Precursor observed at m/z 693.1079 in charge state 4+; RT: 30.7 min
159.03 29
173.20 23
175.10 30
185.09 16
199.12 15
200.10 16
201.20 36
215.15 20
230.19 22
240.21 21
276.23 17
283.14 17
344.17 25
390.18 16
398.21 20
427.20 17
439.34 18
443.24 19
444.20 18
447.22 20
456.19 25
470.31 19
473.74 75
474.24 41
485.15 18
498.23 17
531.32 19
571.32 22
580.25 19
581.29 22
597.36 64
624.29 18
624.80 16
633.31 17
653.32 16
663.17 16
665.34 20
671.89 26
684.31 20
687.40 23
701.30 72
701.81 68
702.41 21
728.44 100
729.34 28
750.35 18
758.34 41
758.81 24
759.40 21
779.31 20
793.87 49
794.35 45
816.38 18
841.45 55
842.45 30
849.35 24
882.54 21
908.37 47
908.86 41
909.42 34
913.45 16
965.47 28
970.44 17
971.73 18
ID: KAGAVAVMIITQANPGWDGSDSTRAPR, 99%
Explained intensity: 43%
Bonds covered: 14 of 26
Neutral mass: 2768.402 Da
Marked peaks:
159.03 29 immonium W
173.20 23 unknown
175.10 30 y1+
185.09 16 unknown
199.12 15 unknown
200.10 16 b2+
201.20 36 unknown
215.15 20 unknown
230.19 22 unknown
240.21 21 b3-NH3+
276.23 17 unknown
283.14 17 unknown
344.17 25 unknown
390.18 16 unknown
398.21 20 unknown
427.20 17 b5+
439.34 18 unknown
443.24 19 unknown
444.20 18 unknown
447.22 20 unknown
456.19 25 unknown
470.31 19 unknown
473.74 75 y9++
474.24 41 unknown
485.15 18 unknown
498.23 17 b6+
531.32 19 y10++
571.32 22 unknown
580.25 19 b7-NH3+
581.29 22 unknown
597.36 64 b7+
624.29 18 y11++
624.80 16 unknown
633.31 17 unknown
653.32 16 unknown
663.17 16 unknown
665.34 20 unknown
671.89 26 unknown
684.31 20 unknown
687.40 23 y6+
701.30 72 y13++
701.81 68 unknown
702.41 21 unknown
728.44 100 b8+
729.34 28 b8+ 13C
750.35 18 unknown
758.34 41 y14++ or y21+++
758.81 24 unknown
759.40 21 unknown
779.31 20 unknown
793.87 49 y15++
794.35 45 unknown
816.38 18 unknown
841.45 55 b9+
842.45 30 b9+ 13C
849.35 24 unknown
882.54 21 unknown
908.37 47 y17++
908.86 41 unknown
909.42 34 unknown
913.45 16 unknown
965.47 28 unknown
970.44 17 unknown
971.73 18 unknown

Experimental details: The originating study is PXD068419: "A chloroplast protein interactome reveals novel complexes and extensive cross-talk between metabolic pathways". The sample is from Chlamydomonas reinhardtii. Sample details: material: cells; genotype: expressing Venus-3xFLAG-tagged chloroplast protein; treatment: anti-FLAG affinity purification; medium: TP medium, air bubbling, 150 umol photons m-2 s-1 light; extract: FLAG pull-down eluate, in-gel tryptic digest. The sample was digested using trypsin. These spectra were measured on Orbitrap Fusion Lumos. Fragment tolerance: 0.5 m/z.